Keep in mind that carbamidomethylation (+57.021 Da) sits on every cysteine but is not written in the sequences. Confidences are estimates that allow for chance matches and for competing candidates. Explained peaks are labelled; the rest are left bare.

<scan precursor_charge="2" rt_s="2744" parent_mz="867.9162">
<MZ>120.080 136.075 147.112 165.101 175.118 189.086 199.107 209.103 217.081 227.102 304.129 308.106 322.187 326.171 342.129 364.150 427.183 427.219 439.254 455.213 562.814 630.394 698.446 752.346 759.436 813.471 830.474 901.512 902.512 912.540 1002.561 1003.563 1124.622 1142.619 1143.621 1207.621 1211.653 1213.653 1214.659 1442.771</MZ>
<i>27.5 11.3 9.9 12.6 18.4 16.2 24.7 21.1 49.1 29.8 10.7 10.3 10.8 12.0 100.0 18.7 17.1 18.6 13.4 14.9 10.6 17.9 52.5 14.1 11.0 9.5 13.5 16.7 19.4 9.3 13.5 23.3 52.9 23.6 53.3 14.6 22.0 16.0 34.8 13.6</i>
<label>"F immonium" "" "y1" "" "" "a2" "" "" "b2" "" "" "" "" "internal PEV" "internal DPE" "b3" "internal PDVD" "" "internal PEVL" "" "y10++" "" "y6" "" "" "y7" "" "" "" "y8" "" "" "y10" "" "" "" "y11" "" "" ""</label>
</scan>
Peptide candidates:
* SEFCSPDVDPEVLIK, very strong, 99%
Molecular formula: C76H119N17O27S; Matched intensity: 47%; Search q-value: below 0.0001; Species: Prevotella intermedia

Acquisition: The biological source of the sample is Prevotella intermedia ATCC 25611 = DSM 20706. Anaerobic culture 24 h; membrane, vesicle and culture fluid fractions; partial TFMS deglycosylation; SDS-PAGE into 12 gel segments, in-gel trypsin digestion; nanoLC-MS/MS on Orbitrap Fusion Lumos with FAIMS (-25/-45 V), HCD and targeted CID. Conditions of this sample: strain: ATCC 25611; medium: brain-heart infusion and tryptic soy broth with hemin, vitamin K and cysteine; time: 24 h growth. The protease here was trypsin. Analysis was carried out on Orbitrap Fusion Lumos.